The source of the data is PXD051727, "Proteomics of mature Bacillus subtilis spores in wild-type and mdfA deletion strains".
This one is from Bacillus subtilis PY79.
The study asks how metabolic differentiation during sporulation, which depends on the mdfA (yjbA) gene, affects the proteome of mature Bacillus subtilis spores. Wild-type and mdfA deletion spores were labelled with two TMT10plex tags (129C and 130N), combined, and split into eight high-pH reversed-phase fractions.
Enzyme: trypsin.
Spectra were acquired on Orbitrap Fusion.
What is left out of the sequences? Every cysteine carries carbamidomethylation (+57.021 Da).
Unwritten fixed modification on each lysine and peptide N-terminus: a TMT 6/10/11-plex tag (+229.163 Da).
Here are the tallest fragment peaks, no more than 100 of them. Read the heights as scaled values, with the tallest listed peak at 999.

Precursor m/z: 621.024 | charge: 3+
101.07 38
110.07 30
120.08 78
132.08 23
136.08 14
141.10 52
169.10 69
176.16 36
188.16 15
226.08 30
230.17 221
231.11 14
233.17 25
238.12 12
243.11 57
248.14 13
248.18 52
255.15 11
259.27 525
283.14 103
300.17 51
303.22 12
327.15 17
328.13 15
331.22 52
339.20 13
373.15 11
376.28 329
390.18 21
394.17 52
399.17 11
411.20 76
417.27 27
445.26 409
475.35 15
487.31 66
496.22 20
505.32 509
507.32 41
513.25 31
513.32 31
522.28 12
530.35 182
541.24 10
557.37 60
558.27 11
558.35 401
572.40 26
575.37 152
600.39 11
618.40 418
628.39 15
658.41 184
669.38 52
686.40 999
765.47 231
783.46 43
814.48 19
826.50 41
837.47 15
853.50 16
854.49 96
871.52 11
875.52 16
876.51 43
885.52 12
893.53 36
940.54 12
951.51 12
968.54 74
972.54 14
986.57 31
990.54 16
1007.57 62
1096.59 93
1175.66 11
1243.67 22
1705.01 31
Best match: TNLQPANQFIEK (very strong)
Explained intensity: 78%
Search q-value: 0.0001
Residues the ladder does not order: none
Ions assigned: y1 376.28 | y2 505.32 | y3 618.40 | y4 765.47 | y5 893.53 | y6 1007.57 | y8 1175.66 | b1 331.22 | b2 445.26 | b3 558.35 | b4 686.40 | b5 783.46 | b6 854.49 | b7 968.54 | b8 1096.59 | b9 1243.67 | y2-18 487.31 | y3-18 600.39 | y5-18 875.52 | y5-17 876.51 | y6-17 990.54 | b4-17 669.38 | b6-17 837.47 | b7-17 951.51 | a1 303.22 | a2 417.27 | a3 530.35 | a4 658.41 | a6 826.50 | a7 940.54 | int. PA-28 141.10 | int. PA 169.10 | int. NQ 243.11 | int. PAN 283.14 | int. LQP 339.20 | int. NQF 390.18 | int. QPAN 411.20 | int. PANQF 558.27 | Q immonium 101.07 | F immonium 120.08 | intact tag 230.17